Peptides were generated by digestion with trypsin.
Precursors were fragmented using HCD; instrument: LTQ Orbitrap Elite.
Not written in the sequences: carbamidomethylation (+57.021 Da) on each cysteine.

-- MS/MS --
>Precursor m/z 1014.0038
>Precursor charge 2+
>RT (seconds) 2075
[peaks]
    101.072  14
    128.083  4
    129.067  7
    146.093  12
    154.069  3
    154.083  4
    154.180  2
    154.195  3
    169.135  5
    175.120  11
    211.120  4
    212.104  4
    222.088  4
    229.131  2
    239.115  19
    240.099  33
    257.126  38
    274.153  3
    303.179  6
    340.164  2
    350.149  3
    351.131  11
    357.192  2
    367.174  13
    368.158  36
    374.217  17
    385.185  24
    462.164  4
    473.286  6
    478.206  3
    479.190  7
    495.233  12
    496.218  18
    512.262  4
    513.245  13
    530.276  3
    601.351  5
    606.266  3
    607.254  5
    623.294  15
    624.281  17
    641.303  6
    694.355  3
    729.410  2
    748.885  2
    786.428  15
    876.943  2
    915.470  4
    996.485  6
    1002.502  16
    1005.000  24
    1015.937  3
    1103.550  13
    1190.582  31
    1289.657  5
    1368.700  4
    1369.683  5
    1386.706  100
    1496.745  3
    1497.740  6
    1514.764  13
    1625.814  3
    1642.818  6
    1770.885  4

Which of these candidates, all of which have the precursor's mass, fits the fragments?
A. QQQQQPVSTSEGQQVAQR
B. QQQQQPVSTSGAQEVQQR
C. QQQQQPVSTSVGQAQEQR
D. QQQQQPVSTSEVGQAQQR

It is A, QQQQQPVSTSEGQQVAQR. Number of matched b and y ions: 20 for A, 15 for B, 15 for C and 16 for D.

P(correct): 99%
Assignments: 175.120: y1 | 303.179: y2 | 374.217: y3 | 473.286: y4 | 601.351: y5 | 729.410: y6 | 786.428: y7 | 915.470: y8 | 1002.502: y9 | 1103.550: y10 | 1190.582: y11 | 1289.657: y12 | 1386.706: y13 | 1514.764: y14 | 1642.818: y15 | 1770.885: y16 | 257.126: b2 | 385.185: b3 | 513.245: b4 | 641.303: b5 | 1368.700: y13-H2O | 1369.683: y13-NH3 | 1496.745: y14-H2O | 1497.740: y14-NH3 | 748.885: y14-H2O++ | 876.943: y16-H2O++ | 239.115: b2-H2O | 240.099: b2-NH3 | 367.174: b3-H2O | 368.158: b3-NH3 | 495.233: b4-H2O | 496.218: b4-NH3 | 623.294: b5-H2O | 624.281: b5-NH3 | 101.072: a1 | 229.131: a2 | 357.192: a3 | 1005.000: precursor-H2O++